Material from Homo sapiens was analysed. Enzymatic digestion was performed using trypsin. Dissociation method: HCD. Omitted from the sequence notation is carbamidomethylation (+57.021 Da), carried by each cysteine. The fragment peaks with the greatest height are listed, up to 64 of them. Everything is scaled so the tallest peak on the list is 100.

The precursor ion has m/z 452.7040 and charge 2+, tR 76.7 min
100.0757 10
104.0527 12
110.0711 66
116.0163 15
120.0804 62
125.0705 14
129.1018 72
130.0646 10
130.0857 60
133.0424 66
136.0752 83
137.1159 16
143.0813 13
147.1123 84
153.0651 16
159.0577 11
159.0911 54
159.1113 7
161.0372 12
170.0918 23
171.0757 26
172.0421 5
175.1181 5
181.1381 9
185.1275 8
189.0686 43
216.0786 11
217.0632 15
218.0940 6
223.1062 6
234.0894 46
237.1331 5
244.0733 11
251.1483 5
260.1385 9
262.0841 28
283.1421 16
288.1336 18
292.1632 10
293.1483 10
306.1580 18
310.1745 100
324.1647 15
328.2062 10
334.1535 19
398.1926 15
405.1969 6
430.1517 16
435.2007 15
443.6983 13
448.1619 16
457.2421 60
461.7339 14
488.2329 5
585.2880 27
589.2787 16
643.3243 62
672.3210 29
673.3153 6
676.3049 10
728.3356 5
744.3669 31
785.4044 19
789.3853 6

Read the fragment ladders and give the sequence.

Charge 2+ and m/z 452.7040 put the neutral mass of the precursor at 903.393 Da.

The y series is read from the C-terminus and starts from water plus a proton (19.018):
y1 147.1123: +128.0945 = K
y2 310.1745: +163.0622 = Y
y3 457.2421: +147.0676 = F
y4 643.3243: +186.0822 = W
y5 744.3669: +101.0426 = T
Going from the last y ion to the whole peptide (MH+): 160.03 = C(+57.02)

b series from the N-terminal end, starting value H+ (1.007):
b2 262.0841: +261.0768 = a gap, perhaps C(+57.02) + T, or M(+15.99) + N
b3 448.1619: +186.0778 = W
Gap from the last b ion to MH+ - H2O: 438.23 = a gap (residues unknown)

The peptide assignment is CTWFYK, for which the calculated mass is 903.395 Da.

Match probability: 99%
Peak annotations: y2 (310.17), y1 (147.11), Imm-Y (136.08), y1-H2O (129.10), a1 (133.04), Imm-F (120.08), y4 (643.32), y3 (457.24), y1-NH3 (130.09), Imm-W (159.09), a2 (234.09), y5 (744.37), b2 (262.08), int. WF (334.15), int. TW (288.13), int. WF-CO (306.16), b3 (448.16), b3-H2O (430.15), int. TWF (435.20), precursor-H2O 2+ (443.70), b2-H2O (244.07), y2-H2O (292.16), y2-NH3 (293.15), int. TW-CO (260.14)